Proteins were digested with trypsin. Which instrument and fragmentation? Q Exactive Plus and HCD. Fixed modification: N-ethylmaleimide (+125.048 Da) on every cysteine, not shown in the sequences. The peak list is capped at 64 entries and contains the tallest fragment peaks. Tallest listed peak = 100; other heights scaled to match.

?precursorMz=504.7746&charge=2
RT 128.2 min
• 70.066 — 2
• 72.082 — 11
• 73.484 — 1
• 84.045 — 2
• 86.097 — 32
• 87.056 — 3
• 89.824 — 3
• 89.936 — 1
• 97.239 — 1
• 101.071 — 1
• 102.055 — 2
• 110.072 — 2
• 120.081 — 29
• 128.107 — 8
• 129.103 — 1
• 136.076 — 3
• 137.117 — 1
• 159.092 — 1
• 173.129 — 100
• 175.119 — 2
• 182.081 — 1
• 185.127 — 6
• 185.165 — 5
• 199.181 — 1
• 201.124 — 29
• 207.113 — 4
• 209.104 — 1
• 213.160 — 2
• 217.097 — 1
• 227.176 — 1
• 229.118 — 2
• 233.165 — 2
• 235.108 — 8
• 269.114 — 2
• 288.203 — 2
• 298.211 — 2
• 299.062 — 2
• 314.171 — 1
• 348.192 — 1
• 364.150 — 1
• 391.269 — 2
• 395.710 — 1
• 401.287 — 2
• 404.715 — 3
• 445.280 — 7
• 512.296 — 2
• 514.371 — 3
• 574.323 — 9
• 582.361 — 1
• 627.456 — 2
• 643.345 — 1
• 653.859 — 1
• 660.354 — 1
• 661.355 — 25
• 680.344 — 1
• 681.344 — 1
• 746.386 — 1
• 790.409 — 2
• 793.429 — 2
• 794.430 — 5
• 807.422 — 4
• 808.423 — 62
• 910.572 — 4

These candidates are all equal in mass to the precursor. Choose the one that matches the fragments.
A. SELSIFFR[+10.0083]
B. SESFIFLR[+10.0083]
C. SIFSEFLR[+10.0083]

Answer: C
b and y ions that find a matching peak: 1 for A, 3 for B and 9 for C.

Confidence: near certain
Annotation: 185.13 -> y1; 298.21 -> y2; 445.28 -> y3; 574.32 -> y4; 661.36 -> y5; 808.42 -> y6; 404.72 -> y6++; 201.12 -> b2; 348.19 -> b3; 643.35 -> y5-H2O; 790.41 -> y6-H2O; 395.71 -> y6-H2O++; 173.13 -> a2; 207.11 -> internal FS-CO; 217.10 -> internal FS-H2O; 235.11 -> internal FS; 364.15 -> internal FSE; 84.05 -> imm. E-H2O; 86.10 -> imm. L/I; 102.06 -> imm. E; 120.08 -> imm. F